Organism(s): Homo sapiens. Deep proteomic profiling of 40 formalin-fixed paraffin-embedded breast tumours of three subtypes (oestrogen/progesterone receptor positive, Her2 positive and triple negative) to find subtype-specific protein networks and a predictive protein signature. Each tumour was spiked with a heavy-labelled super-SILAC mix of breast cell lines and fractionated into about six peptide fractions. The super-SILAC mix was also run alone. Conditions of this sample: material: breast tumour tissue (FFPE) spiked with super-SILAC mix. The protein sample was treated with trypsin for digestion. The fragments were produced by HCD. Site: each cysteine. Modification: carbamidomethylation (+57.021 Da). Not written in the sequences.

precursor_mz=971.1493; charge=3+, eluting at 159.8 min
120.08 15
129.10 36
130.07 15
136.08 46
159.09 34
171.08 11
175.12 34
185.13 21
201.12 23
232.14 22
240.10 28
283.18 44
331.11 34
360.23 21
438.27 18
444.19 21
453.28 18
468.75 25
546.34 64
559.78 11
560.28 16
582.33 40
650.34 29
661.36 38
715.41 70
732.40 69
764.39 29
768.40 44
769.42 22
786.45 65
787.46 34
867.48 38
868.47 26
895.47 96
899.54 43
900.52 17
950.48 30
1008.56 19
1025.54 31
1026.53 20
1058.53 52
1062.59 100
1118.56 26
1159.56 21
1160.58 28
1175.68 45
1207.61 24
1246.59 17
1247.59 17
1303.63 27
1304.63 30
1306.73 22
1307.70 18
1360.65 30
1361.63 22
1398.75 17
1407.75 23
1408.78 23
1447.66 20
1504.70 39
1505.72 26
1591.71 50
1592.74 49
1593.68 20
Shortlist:
1. [Gln->pyro-Glu]-QAPGKGLEWVSAISGSGGSTYYADSVKGR	99%
Calculated mass: 2910.4148 Da; Precursor error: +3.9 ppm; Intensity explained: 50%; Bond coverage: 18 of 28; Organism: Homo sapiens; Neutral mass: 2910.426 Da
Assigned peaks: {"y8": 895.47, "y7": 732.40, "y5": 546.34, "y9": 1058.53, "y16": 1591.71, "Y immonium": 136.08, "int. PGK": 283.18, "int. PGKGLE": 582.33, "y15": 1504.70, "y6": 661.36, "W immonium": 159.09, "y1": 175.12, "y13": 1360.65, "b9": 950.48, "y12 isotope": 1304.63, "b8": 764.39, "y12": 1303.63, "b11-H2O": 1118.56, "b12": 1207.61, "int. IS": 201.12, "b14": 1407.75, "y2": 232.14, "y10": 1159.56, "y3": 360.23, "int. AI": 185.13, "y14": 1447.66, "int. PGKGL": 453.28, "y11 isotope": 1247.59, "y11": 1246.59, "b11-NH3++": 560.28, "b11-H2O++": 559.78}